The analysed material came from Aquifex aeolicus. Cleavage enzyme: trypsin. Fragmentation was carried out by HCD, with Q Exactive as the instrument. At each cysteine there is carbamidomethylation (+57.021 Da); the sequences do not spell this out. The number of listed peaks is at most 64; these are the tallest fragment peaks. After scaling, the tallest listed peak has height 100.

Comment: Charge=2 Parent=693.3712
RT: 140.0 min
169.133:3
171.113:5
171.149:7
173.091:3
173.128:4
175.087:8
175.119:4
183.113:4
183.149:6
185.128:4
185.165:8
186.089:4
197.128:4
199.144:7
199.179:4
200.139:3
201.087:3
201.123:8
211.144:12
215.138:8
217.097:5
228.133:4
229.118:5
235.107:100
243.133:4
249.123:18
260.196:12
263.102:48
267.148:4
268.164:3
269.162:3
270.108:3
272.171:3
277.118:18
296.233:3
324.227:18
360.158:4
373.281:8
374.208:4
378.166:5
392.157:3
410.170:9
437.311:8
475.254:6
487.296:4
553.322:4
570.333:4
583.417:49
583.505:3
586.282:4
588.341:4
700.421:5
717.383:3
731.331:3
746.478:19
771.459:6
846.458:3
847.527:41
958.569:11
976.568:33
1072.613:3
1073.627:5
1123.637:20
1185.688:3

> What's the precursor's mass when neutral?
1384.728 Da, the result of (m/z minus 1.00728) times 2.

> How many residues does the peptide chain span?
Residue count: 11.

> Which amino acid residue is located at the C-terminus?
Lysine (K).

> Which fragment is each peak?
260.196 is y2 +LK, 373.281 is y3 +I, 583.417 is y5 +PL, 746.478 is y6 +Y, 847.527 is y7 +T, 976.568 is y8 +E, 1123.637 is y9 +F, 263.102 is b2 +DF, 410.170 is b3 +F, 553.322 is y9-H2O^2+, 392.157 is b3-H2O, 235.107 is a2, 183.149 is int. PL-CO, 211.144 is int. PL, 249.123 is int. FE-CO, 277.118 is int. FE, 324.227 is int. PLI, 374.208 is int. YPL, 378.166 is int. FET, 437.311 is int. PLIL, 475.254 is int. TYPL

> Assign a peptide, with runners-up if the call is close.
DFFETYPLILK
Certainty: confident, 99%
Other candidates: none found